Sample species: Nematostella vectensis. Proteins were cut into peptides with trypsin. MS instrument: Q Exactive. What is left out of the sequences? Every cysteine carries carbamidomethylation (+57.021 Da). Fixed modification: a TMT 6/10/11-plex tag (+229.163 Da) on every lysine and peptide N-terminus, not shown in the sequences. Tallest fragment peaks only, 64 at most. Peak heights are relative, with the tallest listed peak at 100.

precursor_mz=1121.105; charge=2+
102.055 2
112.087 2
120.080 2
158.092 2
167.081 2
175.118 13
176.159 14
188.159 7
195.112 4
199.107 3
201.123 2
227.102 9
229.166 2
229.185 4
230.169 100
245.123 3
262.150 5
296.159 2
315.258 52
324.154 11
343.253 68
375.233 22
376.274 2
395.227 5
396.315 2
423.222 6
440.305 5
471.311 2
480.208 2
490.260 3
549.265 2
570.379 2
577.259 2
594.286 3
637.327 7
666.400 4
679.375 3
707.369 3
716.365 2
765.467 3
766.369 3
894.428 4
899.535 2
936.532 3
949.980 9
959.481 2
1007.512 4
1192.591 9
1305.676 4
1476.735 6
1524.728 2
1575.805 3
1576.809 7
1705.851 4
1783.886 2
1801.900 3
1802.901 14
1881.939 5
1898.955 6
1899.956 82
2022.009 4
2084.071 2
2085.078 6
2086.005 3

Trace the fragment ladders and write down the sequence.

At charge 2+, a precursor m/z of 1121.105 gives a neutral mass of 2240.195 Da.

With water plus a proton (19.018) as the starting point, the y ladder from the C-terminus reads:
y1 175.118: +156.100 = R
y2 262.150: +87.032 = S
y3 375.233: +113.083 = L/I
y4 490.260: +115.027 = D
y5 637.327: +147.067 = F
y6 766.369: +129.042 = E
y7 894.428: +128.059 = Q
y8 1007.512: +113.084 = L/I
y10 1192.591: +185.079 = maybe A + N, or G + Q; order not shown
y11 1305.676: +113.085 = L/I
y13 1476.735: +171.059 = maybe G + N; order not shown
y14 1575.805: +99.070 = V
y16 1801.900: +226.095 = maybe E + P; order not shown
y17 1898.955: +97.055 = P
Last y -> MH+ (whole peptide): 342.25 = L/I with the terminal +229.16

b series, N-terminal residue first, counted from a proton (1.007):
b1 343.253: +342.246 = L/I with the terminal +229.16
b2 440.305: +97.052 = P
b4 666.400: +226.095 = maybe E + P; order not shown
b5 765.467: +99.067 = V
b7 936.532: +171.065 = maybe G + N; order not shown

Putting the steps together: LP<226.095>V<171.065>L<185.079>LQEFDLSR. This is not a full sequence. Any L could be I.

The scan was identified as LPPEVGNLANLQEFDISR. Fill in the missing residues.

226.095: PE, 226.095 by calculation
171.065: GN, 171.064 by calculation
185.079: AN, 185.080 by calculation
Whole peptide: calculated 2240.200 Da, measured 2240.195.

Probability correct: 99%
What each peak is: 230.169 cleaved tag | 343.253 b(1) | 315.258 a(1) | 375.233 y(3) | 175.118 y(1) | 324.154 int. PPE | 949.980 y(17)++ | 227.102 int. PE | 1192.591 y(10) | 637.327 y(5) | 423.222 int. PPEV | 1898.955 y(17) | 1476.735 y(13) | 440.305 b(2) | 1881.939 y(17)-NH3 | 262.150 y(2) | 666.400 b(4) | 195.112 int. PP | 894.428 y(7) | 1007.512 y(8) | 1305.676 y(11) | 766.369 y(6) | 490.260 y(4) | 199.107 int. PE-CO | 594.286 int. PPEVGN | 245.123 y(2)-NH3 | 1575.805 y(14) | 765.467 b(5) | 936.532 b(7) | 1801.900 y(16) | 102.055 imm(E) | 158.092 y(1)-NH3 | 1783.886 y(16)-H2O | 120.080 imm(F) | 201.123 int. IS | 112.087 imm(R-NH3)